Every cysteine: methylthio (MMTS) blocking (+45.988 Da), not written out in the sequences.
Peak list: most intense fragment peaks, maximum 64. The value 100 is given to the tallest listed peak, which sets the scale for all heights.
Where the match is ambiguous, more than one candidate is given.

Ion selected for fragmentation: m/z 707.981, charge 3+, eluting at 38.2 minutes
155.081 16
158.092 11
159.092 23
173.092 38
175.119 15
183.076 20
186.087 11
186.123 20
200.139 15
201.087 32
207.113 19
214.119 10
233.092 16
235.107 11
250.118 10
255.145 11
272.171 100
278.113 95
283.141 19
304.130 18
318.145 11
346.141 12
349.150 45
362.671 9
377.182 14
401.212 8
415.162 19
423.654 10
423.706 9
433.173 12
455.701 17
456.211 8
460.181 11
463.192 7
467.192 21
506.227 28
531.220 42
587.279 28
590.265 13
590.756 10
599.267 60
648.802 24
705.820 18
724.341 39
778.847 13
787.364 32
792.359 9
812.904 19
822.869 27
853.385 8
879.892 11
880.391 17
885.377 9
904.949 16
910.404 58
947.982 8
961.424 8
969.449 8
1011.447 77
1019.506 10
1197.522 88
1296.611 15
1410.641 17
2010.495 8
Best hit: EAYNAYNVWTGEHGEEPR - 0.99
Mods: none
Theoretical neutral mass: 2120.9188 Da
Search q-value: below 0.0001
Organism: Diaphorina citri
Order not fixed by the main ion series: E1-A2, G14-E15
Explained peaks:
272.171  y2
278.113  internal YN
1197.522  y10
1011.447  y9
599.267  y10++
910.404  y8
349.150  internal AYN
531.220  b5-H2O
724.341  y6
173.092  a2
201.087  b2
787.364  y13++
506.227  y9++
587.279  y5
822.869  y14++
648.802  y11++
159.092  imm. W
186.123  internal NV-CO
183.076  b2-H2O
207.113  internal AY-CO
705.820  y12++
1410.641  y12
880.391  y15++ isotope
455.701  y8++
1296.611  y11
175.119  y1
377.182  internal YNV
778.847  y13-NH3++
590.265  y10-H2O++
346.141  b3-H2O
158.092  y1-NH3
879.892  y15++
235.107  internal AY
460.181  b4-H2O
255.145  y2-NH3
186.087  internal NA
590.756  y10-NH3++
214.119  internal NV
250.118  internal YN-CO
362.671  y6++
961.424  y16++
401.212  y3
853.385  y7
463.192  internal NAYN

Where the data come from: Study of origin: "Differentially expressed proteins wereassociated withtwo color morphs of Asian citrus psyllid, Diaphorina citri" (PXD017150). The sample was sourced from Diaphorina citri. The peptides result from digestion with trypsin. Tandem mass spectra were obtained on Q Exactive.